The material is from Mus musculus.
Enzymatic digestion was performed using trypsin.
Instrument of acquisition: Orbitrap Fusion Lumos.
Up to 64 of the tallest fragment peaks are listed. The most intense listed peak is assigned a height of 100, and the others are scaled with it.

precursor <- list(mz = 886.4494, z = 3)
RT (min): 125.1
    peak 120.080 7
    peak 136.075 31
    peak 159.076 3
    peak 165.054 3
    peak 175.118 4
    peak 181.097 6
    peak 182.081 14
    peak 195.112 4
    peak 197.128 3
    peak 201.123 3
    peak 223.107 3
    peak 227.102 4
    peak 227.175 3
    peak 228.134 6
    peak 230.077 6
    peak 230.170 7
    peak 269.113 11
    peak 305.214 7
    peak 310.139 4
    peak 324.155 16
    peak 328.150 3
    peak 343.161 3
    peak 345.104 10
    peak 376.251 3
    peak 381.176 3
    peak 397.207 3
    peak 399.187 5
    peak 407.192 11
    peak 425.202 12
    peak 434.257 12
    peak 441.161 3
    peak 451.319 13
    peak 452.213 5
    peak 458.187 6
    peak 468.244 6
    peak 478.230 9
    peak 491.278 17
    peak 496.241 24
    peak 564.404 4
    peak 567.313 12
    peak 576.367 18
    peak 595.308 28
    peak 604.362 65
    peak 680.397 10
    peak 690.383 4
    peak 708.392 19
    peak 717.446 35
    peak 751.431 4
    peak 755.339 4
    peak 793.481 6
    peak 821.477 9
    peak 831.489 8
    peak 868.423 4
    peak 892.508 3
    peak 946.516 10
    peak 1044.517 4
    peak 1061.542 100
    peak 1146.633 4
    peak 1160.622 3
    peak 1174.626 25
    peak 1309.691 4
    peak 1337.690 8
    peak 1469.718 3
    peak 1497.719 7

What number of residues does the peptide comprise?
A total of 21 residues.

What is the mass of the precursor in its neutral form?
Mass (neutral) 2656.326 Da, computed as (m/z − 1.00728) × 3.

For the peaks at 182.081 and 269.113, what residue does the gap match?
It works out to 87.032, which fits serine (S) (residue mass 87.032).

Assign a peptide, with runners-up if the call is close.
(tmtpro)-EGILNDDIYC(cam)PPETAVLLASY, near certain

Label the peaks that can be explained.
136.075 immonium Y; 159.076 AS internal; 182.081 y(1); 195.112 PP internal; 227.102 PE internal; 227.175 IL internal; 228.134 LN internal; 230.077 ND internal; 269.113 y(2); 305.214 intact tag; 310.139 PET-H2O internal; 324.155 PPE internal; 328.150 PET internal; 343.161 LND internal; 345.104 NDD internal; 399.187 PETA internal; 425.202 PPET internal; 434.257 b(1); 458.187 LNDD internal; 491.278 b(2); 496.241 PPETA internal; 576.367 a(3); 595.308 PPETAV internal; 604.362 b(3); 717.446 b(4); 831.489 b(5); 946.516 b(6); 1044.517 b(7)-NH3; 1061.542 b(7); 1146.633 a(8); 1160.622 y(11); 1174.626 b(8); 1309.691 a(9); 1337.690 b(9); 1469.718 a(10); 1497.719 b(10)

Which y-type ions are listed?
y1, y2 and y11.

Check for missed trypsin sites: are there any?
There are none.